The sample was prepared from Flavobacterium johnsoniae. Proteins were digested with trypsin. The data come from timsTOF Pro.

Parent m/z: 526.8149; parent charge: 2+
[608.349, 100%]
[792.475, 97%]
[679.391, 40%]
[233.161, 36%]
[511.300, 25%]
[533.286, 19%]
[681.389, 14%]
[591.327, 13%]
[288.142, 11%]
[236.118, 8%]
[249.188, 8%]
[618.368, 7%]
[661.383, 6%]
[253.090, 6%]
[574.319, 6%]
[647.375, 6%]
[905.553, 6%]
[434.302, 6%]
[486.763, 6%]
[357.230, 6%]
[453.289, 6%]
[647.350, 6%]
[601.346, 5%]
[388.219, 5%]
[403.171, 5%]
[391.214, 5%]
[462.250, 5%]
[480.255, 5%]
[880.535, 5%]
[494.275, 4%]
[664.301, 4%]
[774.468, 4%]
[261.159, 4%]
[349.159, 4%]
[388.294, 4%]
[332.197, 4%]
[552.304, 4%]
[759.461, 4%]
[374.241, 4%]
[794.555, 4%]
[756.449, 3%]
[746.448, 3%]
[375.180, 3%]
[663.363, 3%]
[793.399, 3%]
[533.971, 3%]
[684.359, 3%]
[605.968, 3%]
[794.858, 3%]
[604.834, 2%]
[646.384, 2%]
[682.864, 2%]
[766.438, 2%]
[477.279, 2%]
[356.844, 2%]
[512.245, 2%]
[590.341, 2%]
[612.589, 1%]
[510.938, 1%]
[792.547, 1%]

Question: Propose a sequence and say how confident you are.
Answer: FIIAPHNIK
Reliability: 99%

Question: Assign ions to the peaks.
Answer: a2 233.161 | b2 261.159 | PHN internal 349.159 | b3 374.241 | b7-H2O(2+) 388.219 | y8(2+) 453.289 | y4-NH3 494.275 | y4 511.300 | y5-NH3 591.327 | y5 608.349 | b6-H2O 661.383 | b6 679.391 | y7 792.475 | y8 905.553

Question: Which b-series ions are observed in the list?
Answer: b2, b3 and b6.

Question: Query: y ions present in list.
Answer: y4, y5, y7 and y8.